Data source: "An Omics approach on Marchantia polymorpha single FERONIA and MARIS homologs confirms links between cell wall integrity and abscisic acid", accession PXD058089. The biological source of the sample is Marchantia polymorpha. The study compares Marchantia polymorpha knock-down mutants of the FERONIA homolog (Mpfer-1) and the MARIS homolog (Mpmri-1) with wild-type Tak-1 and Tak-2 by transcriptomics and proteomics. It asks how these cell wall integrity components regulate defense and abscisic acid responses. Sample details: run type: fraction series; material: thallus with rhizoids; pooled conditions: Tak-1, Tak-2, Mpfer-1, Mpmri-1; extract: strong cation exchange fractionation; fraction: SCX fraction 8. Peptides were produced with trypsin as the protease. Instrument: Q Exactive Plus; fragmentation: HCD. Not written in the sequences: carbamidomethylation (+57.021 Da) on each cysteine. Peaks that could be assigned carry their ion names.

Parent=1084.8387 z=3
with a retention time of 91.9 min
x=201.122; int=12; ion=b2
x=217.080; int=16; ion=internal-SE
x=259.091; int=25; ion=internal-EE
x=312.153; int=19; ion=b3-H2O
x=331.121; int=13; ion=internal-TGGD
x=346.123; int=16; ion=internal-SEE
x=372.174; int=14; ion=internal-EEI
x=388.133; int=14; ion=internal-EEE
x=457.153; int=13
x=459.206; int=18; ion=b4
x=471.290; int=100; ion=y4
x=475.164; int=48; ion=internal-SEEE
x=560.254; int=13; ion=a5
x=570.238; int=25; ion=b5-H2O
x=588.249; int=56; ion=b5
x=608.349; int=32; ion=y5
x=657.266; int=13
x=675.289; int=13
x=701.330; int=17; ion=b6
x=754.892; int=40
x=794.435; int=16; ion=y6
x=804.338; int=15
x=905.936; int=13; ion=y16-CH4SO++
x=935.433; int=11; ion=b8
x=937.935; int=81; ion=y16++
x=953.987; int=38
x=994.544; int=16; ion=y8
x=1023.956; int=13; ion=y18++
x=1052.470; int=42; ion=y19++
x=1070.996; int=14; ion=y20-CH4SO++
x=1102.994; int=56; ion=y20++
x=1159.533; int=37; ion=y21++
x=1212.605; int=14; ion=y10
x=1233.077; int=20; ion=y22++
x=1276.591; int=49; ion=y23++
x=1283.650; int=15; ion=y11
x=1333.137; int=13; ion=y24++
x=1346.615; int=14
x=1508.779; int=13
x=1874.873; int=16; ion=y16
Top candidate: ISEEEISFLTGGDPYSDEAAM(+15.99)SLWHPNLK - 99%
Modified residues: oxidation on M21
Molecular formula: C144H214N34O50S
Precursor mass error: -0.8 ppm
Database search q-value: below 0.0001
Neutral mass: 3251.494 Da
Residues whose order the peaks leave open: I1-S2, G12-D13, P14-E18, A20-M21, S22-L23, P26-K29